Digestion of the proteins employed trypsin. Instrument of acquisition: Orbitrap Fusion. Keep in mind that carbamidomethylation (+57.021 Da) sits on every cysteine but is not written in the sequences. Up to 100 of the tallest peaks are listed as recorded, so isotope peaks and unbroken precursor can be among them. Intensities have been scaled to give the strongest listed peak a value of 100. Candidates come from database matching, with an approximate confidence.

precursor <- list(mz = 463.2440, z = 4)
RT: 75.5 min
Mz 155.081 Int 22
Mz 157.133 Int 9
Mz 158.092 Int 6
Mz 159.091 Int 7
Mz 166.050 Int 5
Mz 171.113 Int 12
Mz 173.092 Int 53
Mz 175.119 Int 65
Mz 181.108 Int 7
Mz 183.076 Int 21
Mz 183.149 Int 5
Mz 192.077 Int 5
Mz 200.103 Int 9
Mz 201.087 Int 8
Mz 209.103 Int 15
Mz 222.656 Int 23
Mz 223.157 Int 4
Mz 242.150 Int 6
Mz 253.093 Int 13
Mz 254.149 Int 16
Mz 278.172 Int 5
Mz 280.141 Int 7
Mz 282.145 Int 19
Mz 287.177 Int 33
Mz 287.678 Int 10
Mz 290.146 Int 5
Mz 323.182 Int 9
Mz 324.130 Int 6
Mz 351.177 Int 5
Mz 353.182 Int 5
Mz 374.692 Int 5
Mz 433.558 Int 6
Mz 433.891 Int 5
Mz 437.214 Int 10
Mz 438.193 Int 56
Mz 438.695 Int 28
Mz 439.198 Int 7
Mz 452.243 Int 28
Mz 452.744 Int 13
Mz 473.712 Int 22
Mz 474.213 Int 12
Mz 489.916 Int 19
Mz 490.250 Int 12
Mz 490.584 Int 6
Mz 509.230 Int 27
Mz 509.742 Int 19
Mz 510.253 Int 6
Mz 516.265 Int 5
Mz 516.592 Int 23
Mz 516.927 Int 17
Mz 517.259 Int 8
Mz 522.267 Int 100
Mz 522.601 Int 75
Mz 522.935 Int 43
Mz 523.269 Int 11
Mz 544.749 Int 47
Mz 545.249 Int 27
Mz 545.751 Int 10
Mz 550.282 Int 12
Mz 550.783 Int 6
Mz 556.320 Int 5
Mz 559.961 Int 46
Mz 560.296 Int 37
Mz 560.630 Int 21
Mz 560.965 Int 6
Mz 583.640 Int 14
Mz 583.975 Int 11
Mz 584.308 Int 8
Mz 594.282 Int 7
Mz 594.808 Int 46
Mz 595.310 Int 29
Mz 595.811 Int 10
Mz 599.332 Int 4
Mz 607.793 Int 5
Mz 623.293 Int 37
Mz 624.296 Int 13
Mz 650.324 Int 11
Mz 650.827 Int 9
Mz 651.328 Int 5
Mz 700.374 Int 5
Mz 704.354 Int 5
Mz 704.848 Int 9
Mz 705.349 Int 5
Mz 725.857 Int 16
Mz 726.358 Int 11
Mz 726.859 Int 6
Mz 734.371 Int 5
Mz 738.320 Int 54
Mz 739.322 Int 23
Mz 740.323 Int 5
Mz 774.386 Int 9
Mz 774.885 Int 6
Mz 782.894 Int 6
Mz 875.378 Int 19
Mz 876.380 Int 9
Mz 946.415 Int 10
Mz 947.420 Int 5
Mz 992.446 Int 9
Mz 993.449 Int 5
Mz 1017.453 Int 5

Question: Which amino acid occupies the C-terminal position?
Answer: Arginine, written R.

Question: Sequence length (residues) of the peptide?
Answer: It has 15 residues.

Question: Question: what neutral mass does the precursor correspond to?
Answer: The expression (m/z − 1.00728) × 4 evaluates to 1848.947 Da.

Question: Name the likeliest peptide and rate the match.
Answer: TALPPRDYFTDEIRR
Certainty: 99%

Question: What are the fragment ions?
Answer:
  155.08 b2-H2O
  158.09 y1-NH3
  173.09 b2
  175.12 y1
  222.66 y3++
  223.16 y3++ M+1
  278.17 y4-H2O++
  287.18 y4++
  287.68 y4++ M+1
  489.92 y11+++
  490.25 y11+++ M+1
  490.58 y11+++ M+2
  522.27 y12+++
  522.60 y12+++ M+1
  522.94 y12+++ M+2
  523.27 y12+++ M+3
  550.28 y8++
  550.78 y8++ M+1
  556.32 y4-NH3
  559.96 y13+++
  560.30 y13+++ M+1
  560.63 y13+++ M+2
  560.97 y13+++ M+3
  583.64 y14+++
  583.98 y14+++ M+1
  584.31 y14+++ M+2
  607.79 y9++
  725.86 y11-NH3++
  726.36 y11-NH3++ M+1
  726.86 y11-NH3++ M+2
  734.37 y11++
  774.39 y12-NH3++
  774.89 y12-NH3++ M+1
  782.89 y12++

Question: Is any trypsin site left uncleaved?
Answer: It contains 2, located after R6 and R14.

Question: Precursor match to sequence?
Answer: By calculation the m/z is 463.2443, which means an error of -0.7 ppm.

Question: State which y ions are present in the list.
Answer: y1, y3, y4, y8, y9, y11, y12, y13 and y14.

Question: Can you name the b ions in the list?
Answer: b2.